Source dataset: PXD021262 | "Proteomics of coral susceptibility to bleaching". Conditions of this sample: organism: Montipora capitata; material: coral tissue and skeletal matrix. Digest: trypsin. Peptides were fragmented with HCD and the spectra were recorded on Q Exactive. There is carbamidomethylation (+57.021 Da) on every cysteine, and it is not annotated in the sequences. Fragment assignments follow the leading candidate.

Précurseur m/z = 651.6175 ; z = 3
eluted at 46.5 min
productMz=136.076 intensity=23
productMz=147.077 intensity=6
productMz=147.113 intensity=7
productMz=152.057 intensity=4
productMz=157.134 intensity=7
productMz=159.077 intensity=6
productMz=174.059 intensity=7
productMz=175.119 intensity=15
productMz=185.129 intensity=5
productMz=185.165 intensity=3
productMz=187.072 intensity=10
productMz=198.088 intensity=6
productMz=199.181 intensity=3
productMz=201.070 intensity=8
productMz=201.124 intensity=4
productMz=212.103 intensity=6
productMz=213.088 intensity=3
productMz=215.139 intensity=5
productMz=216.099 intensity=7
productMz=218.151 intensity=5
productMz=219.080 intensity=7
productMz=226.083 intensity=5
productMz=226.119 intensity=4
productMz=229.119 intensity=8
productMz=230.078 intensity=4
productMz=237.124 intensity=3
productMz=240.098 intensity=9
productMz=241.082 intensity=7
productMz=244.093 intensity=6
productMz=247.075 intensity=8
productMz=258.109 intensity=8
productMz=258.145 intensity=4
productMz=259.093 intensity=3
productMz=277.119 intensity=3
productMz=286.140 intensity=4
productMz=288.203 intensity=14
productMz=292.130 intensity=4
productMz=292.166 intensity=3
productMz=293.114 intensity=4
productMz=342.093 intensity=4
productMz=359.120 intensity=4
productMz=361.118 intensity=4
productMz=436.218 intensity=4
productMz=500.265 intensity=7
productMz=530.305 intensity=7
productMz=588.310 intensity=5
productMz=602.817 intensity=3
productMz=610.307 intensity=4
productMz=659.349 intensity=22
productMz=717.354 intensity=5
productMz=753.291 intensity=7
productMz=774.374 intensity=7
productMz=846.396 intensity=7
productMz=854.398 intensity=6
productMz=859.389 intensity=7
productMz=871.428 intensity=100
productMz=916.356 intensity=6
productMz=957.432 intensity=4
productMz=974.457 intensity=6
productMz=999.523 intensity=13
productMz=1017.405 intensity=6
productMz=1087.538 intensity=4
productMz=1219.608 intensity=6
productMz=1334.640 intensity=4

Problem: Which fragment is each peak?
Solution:
  175.119 y1+ +R
  288.203 y2+ +I
  530.305 y4+ +NQ
  659.349 y5+ +E
  774.374 y6+ +D
  871.428 y7+ +P
  436.218 y7++
  999.523 y8+ +K
  500.265 y8++
  1219.608 y10+ +GY
  610.307 y10++
  1334.640 y11+ +D
  247.075 b2+ +MD
  361.118 b3+ +N
  854.398 y7-NH3+
  219.080 a2+
  213.088 PD internal
  216.099 NE-CO internal
  226.083 NE-H2O internal
  230.078 DN internal
  241.082 EE-H2O internal
  244.093 NE internal
  259.093 EE internal
  292.166 YK internal
  359.120 DNE internal
  136.076 imm. Y

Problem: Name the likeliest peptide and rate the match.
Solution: MDNEEDGYKPDENQIR (prob. 99%)

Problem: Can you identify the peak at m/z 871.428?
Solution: The annotation at m/z 871.428 is y7+, which stands for the last 7 residues (PDENQIR), charge 1+.